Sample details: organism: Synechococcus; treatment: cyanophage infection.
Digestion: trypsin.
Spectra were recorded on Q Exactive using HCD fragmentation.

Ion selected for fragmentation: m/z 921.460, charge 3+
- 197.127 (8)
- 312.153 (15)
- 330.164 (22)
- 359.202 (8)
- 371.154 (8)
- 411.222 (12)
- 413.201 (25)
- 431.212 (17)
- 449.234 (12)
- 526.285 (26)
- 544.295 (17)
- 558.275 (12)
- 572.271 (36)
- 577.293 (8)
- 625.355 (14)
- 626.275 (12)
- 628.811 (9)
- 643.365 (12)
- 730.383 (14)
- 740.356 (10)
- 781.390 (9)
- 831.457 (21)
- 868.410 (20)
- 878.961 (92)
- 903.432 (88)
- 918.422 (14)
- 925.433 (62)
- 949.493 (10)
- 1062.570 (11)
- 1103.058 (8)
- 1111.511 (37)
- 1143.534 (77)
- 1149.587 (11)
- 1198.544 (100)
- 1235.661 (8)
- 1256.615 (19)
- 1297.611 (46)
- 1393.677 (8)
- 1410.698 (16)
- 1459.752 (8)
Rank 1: DLTVEPSAPSADPLILPQSGTGQEPSR
Confidence: 90%
Next best: none close
PTMs: none
Monoisotopic mass: 2761.3770 Da
Bonds covered: 7 of 26
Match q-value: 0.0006
Observed mass: 2761.358 Da
Peak identities:
- b3-H2O, 312.153
- b3, 330.164
- y3, 359.202
- internal-PSAD, 371.154
- b4-H2O, 411.222
- internal-VEPS, 413.201
- b5, 558.275
- y11²⁺, 572.271
- y12²⁺, 628.811
- y9, 918.422
- y22²⁺, 1103.058
- y11, 1143.534
- y12, 1256.615
- b14, 1393.677